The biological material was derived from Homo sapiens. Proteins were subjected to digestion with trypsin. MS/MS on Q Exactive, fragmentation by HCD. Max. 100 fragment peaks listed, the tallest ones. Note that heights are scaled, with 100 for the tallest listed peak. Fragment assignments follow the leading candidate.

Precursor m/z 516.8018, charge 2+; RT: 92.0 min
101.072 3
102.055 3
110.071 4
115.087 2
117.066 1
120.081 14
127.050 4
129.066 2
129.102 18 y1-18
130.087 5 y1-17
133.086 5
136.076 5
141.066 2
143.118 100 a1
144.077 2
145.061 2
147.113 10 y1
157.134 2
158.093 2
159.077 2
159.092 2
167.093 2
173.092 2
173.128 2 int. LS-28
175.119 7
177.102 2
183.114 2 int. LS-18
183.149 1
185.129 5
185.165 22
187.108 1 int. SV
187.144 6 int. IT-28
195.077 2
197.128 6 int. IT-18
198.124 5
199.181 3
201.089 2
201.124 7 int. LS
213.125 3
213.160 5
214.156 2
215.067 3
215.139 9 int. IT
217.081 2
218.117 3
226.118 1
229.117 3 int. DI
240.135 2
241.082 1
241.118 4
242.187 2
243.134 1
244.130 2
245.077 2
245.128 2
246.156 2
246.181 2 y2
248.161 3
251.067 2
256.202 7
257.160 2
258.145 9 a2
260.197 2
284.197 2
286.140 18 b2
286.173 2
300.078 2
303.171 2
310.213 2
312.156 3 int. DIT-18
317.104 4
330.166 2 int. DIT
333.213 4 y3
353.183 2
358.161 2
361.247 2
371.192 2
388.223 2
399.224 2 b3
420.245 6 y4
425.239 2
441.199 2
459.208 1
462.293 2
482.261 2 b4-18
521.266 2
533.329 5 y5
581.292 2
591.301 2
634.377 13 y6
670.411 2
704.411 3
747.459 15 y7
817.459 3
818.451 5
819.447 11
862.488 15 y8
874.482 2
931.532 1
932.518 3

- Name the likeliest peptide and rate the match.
    [Carbamidomethyl]-IDITLSSVK | high, 85%
  something else | very low, 15%

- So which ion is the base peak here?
  m/z: 143.118 | Ion: a1 | Description: the first residue (I), charge 1+, minus CO